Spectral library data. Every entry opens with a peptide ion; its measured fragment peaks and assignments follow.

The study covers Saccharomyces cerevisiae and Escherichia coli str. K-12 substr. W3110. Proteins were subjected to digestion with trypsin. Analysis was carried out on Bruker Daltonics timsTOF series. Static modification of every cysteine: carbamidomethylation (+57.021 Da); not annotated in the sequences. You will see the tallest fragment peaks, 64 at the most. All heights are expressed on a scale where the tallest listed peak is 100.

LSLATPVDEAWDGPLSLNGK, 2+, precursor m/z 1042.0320
272.156	1	?
274.102	1	?
318.178	1	y3+
330.163	1	?
346.140	1	?
355.199	1	internal GPLS
373.205	2	?
385.253	2	?
431.257	3	y4+
440.288	3	?
468.281	10	b5-H2O+
486.294	4	b5+
487.298	4	?
518.291	1	y5+
559.306	1	?
585.659	1	?
635.331	1	?
664.221	1	?
682.415	2	b7+
688.729	1	?
689.816	1	?
700.303	1	?
721.391	1	?
722.294	1	?
744.314	1	?
744.363	2	?
765.302	1	?
768.365	1	?
784.354	2	?
785.449	7	y8+
792.379	2	?
797.438	3	b8+
800.397	3	?
847.454	2	?
849.917	10	y16++
853.406	2	?
856.397	2	?
900.480	4	y9+
917.481	1	?
920.912	1	?
932.431	1	?
953.929	2	?
961.461	1	?
980.511	2	?
988.499	2	?
989.967	1	?
997.507	1	b10+
1020.517	1	?
1035.526	2	?
1086.568	3	y10+
1165.598	1	b11-H2O+
1576.679	3	?
1597.799	4	y15+
1599.802	2	?
1694.714	5	?
1701.792	2	?
1815.857	2	?
1854.794	3	?
1882.957	6	y18+
1908.940	2	?
2065.065	9	?
2083.065	100	p+
2086.889	4	?
2087.031	7	?
Assignment confidence: near certain

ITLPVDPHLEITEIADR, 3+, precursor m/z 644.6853
242.146	5	?
312.156	13	internal PVD
312.170	5	?
343.156	5	?
366.973	5	?
380.702	7	?
408.190	8	?
431.996	5	?
448.248	9	?
458.752	5	?
474.262	10	y4+
489.684	5	?
492.961	6	?
507.222	7	?
508.578	5	?
510.589	5	?
515.330	9	?
525.296	6	?
528.637	7	?
535.612	6	y14+++
542.863	6	?
546.260	5	?
568.321	18	?
568.994	11	?
573.641	5	?
587.256	8	?
597.318	5	?
598.813	5	y10++
599.811	8	?
606.357	5	?
625.839	5	?
636.362	7	?
641.321	7	?
647.362	12	?
682.276	6	?
695.381	9	?
704.348	10	y6+
705.841	8	?
711.464	11	?
735.987	7	?
742.363	10	?
754.886	12	?
782.408	7	?
799.370	9	?
817.438	12	y7+
853.509	6	?
858.944	13	?
909.986	16	y16++
946.482	6	y8+
947.480	22	?
1059.561	16	y9+
1069.575	5	?
1083.576	7	?
1293.674	100	y11+
1293.688	6	?
1407.700	18	?
1407.717	14	?
1589.869	80	?
1604.822	80	y14+
1607.831	8	?
1702.953	71	?
1717.918	32	y15+
1818.965	33	y16+
1933.091	20	?
Assignment confidence: near certain